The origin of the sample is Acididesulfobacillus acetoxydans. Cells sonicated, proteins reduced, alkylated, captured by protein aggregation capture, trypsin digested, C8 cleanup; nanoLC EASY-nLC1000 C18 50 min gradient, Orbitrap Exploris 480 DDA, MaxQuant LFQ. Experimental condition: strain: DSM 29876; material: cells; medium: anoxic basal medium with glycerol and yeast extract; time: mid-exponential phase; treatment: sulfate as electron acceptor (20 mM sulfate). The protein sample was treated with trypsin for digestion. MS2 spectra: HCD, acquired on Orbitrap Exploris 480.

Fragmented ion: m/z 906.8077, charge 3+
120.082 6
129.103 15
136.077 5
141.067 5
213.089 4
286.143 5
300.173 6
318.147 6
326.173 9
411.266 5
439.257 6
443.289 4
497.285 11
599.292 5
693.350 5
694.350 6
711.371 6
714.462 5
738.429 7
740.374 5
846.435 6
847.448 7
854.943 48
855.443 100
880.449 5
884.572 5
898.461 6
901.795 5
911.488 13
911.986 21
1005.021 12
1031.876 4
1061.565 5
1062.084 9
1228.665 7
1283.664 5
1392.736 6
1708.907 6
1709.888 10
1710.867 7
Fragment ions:
714.46 y6
884.57 y8
1228.67 y11
1708.91 y15
854.94 y15 2+
911.49 y16 2+
711.37 b7
846.44 y15-NH3 2+
141.07 b2-H2O
693.35 b7-H2O
694.35 b7-NH3
286.14 internal DGL
318.15 internal PGY
326.17 internal PDL
439.26 internal PDLI
136.08 imm(Y)
911.99 y16 2+ iso1
Sequence: GTNPDLIWLPGYYNDDGLIVKQAR
Confidence: 0.90
Precursor error: +7.3 ppm
Matched intensity: 40%
Bond coverage: 6 of 23
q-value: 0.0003
Protein match: Extracellular ligand-binding receptor (DEACI_0435, A0A8S0XAH4)
Location: 230-253
Organism: Acididesulfobacillus acetoxydans
Precursor neutral mass: 2717.401 Da
Order not shown by the fragments: G1-I7, P10-Y13, N14-D16, G17-L18, I19-R24